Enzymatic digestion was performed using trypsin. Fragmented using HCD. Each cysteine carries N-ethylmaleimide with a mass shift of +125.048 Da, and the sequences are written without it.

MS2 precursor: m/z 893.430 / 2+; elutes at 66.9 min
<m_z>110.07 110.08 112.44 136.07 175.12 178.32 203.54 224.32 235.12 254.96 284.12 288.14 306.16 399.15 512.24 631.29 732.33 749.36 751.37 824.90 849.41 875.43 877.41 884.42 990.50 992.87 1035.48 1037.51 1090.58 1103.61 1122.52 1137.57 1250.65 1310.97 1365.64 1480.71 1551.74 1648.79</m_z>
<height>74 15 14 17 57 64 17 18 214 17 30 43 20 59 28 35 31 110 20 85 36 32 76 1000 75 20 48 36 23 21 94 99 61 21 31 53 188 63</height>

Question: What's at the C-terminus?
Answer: Arginine [R].

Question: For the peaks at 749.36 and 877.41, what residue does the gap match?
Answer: Subtraction gives 128.05, which matches the residue mass of glutamine (Q) (128.06).

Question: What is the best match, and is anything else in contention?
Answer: HPADDIFIQPFNTDR - 99%

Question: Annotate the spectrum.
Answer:
175.12 → y1
749.36 → y6
877.41 → y7
990.50 → y8
1137.57 → y9
1250.65 → y10
1480.71 → y12
1551.74 → y13
1648.79 → y14
824.90 → y14^2
235.12 → b2
306.16 → b3
1037.51 → b9
732.33 → y6-NH3
288.14 → b3-H2O
631.29 → b6-H2O
884.42 → prec-H2O^2
284.12 → int. PAD
399.15 → int. PADD
512.24 → int. PADDI
110.07 → imm(H)

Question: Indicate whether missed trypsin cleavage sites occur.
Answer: No missed cleavages.

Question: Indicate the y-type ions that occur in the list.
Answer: y1, y6, y7, y8, y9, y10, y12, y13 and y14.

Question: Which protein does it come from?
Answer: ATP citrate synthase (Rt10032_c10g4086, A0A511KI61, Rhodotorula toruloides), residues 1144 to 1158; it is shared, with other genes numbering 3.

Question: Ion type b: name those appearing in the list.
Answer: b2, b3 and b9.